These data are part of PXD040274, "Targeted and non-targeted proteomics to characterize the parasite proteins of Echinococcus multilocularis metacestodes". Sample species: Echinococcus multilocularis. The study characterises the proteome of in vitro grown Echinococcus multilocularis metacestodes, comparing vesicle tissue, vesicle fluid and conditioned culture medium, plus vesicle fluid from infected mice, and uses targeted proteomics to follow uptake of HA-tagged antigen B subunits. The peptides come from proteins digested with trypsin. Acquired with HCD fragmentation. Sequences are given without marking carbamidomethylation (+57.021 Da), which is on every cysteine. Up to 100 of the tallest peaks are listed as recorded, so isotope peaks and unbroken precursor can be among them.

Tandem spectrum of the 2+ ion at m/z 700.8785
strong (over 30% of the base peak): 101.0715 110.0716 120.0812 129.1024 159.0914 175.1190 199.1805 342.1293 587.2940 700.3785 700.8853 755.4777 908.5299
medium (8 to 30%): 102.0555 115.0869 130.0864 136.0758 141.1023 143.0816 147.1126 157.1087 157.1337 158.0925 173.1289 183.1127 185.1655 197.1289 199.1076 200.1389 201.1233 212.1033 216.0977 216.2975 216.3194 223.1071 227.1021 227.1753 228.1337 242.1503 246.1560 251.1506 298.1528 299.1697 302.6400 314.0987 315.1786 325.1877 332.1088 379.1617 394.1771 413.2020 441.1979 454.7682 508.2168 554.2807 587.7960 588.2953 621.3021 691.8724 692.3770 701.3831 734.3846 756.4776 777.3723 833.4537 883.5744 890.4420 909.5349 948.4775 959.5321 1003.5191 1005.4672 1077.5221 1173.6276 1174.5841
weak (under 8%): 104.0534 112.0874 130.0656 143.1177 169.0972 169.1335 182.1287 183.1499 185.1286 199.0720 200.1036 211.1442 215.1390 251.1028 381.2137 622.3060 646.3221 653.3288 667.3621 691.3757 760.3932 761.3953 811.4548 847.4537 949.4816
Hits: {"ILPEDVIINCSK": "99%"}
Explained intensity: 20% | Backbone bonds with an ion: 9 of 11 | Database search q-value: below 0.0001 | Source protein: DNA topoisomerase I (EmuJ_000700500, A0A068YB13) | Organism: Echinococcus multilocularis | Measured neutral mass: 1399.742 Da | Residues whose order the peaks leave open: C10-S11
Ions assigned: 102.0555: imm(E), 129.1024: y(1)-H2O+, 130.0864: y(1)-NH3+, 147.1126: y(1)+, 199.1805: a(2)+, 227.1753: b(2)+, 394.1771: y(3)+, 508.2168: y(4)+, 621.3021: y(5)+, 622.3060: y(5)+ isotope, 667.3621: b(6)+, 691.8724: precursor-H2O++, 692.3770: precursor-H2O++ isotope, 734.3846: y(6)+, 833.4537: y(7)+, 948.4775: y(8)+, 949.4816: y(8)+ isotope, 1077.5221: y(9)+, 1174.5841: y(10)+